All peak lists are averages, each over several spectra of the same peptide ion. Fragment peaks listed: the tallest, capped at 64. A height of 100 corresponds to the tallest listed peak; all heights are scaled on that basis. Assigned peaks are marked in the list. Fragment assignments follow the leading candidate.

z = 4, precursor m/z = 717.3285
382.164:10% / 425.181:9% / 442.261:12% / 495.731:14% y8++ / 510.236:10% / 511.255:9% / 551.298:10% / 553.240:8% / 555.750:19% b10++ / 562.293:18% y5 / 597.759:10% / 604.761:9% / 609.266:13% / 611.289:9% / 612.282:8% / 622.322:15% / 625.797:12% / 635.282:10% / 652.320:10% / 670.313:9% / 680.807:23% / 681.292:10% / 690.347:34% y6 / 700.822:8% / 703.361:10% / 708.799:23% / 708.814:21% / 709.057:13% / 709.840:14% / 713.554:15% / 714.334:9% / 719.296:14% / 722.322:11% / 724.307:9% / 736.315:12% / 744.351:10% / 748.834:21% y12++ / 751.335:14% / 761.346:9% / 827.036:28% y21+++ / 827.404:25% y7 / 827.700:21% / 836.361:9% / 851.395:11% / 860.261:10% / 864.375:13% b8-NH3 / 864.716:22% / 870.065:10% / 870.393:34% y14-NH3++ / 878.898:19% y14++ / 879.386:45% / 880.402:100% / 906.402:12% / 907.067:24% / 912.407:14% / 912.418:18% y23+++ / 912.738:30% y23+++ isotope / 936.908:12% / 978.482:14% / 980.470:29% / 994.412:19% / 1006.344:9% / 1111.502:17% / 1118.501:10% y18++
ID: MQQAATHINDPYIDDYYHQAC(cam)LAK (0.90)
Modified residues: carbamidomethylation on C21
Calculated monoisotopic mass: 2865.2850 Da
Backbone bonds with an ion: 9 of 23

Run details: The sample was taken from Zea mays. Ion dissociation was performed by CID.